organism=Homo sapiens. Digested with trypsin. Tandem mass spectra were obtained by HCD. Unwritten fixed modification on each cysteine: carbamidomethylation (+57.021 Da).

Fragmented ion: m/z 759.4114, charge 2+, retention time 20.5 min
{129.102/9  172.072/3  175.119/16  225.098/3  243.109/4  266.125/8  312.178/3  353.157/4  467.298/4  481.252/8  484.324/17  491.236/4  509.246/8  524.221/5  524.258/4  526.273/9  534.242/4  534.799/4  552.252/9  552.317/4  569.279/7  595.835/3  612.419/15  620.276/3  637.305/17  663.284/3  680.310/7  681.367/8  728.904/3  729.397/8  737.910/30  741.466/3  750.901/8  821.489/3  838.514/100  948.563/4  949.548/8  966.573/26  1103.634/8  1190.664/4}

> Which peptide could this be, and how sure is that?
[Carbamyl]-LGNSHQPEKPLVR
Chance of being right: 99%
Not ruled out: none found

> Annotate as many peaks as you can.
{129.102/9 [a1]  172.072/3 [int(GN)]  175.119/16 [y1]  225.098/3 [int(SH)]  243.109/4 [?]  266.125/8 [int(HQ)]  312.178/3 [?]  353.157/4 [int(SHQ)]  467.298/4 [y4-NH3]  481.252/8 [?]  484.324/17 [y4]  491.236/4 [?]  509.246/8 [b9-NH3²⁺]  524.221/5 [?]  524.258/4 [a5]  526.273/9 [?]  534.242/4 [b5-H2O]  534.799/4 [?]  552.252/9 [b5]  552.317/4 [y9²⁺]  569.279/7 [?]  595.835/3 [y10²⁺]  612.419/15 [y5]  620.276/3 [?]  637.305/17 [?]  663.284/3 [b6-NH3]  680.310/7 [b6]  681.367/8 [y12²⁺]  728.904/3 [?]  729.397/8 [?]  737.910/30 [?]  741.466/3 [y6]  750.901/8 [prec-NH3²⁺]  821.489/3 [y7-NH3]  838.514/100 [y7]  948.563/4 [y8-H2O]  949.548/8 [y8-NH3]  966.573/26 [y8]  1103.634/8 [y9]  1190.664/4 [y10]}

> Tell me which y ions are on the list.
y1, y4, y5, y6, y7, y8, y9, y10 and y12.